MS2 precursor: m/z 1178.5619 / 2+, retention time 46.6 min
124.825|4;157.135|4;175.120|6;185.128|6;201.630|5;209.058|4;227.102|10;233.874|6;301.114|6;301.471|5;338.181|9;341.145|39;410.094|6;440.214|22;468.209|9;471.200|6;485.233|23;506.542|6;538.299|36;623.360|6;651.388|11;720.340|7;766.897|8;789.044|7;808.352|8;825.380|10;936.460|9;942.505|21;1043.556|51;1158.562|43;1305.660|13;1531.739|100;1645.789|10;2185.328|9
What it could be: {"ALEGNPENPEFN[+0.9840]TGYAITVYR": "99%"}
Elemental formula: C105H154N26O36
Calculated monoisotopic mass: 2355.1019 Da
Error: +3.1 ppm
Cleavages seen: 12 of 20
Protein's organism: Homo sapiens
Residues whose order the peaks leave open: A1-L2, E3-N5, P6-E7, P9-E10, G14-A16, T18-V19
Assigned peaks:
m/z 157.135: a2
m/z 175.120: y1
m/z 185.128: b2
m/z 227.102: internal-PE
m/z 301.114: internal-EGN
m/z 338.181: y2
m/z 341.145: internal-NPE
m/z 468.209: b5-17
m/z 485.233: b5
m/z 538.299: y4
m/z 651.388: y5
m/z 808.352: b8-17
m/z 825.380: b8
m/z 936.460: y16(2+)
m/z 942.505: y8
m/z 1043.556: y9
m/z 1158.562: y10
m/z 1305.660: y11
m/z 1531.739: y13
m/z 1645.789: y14

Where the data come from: This one is from Homo sapiens. The enzyme used for digestion was trypsin. Note that fragmentation was by HCD.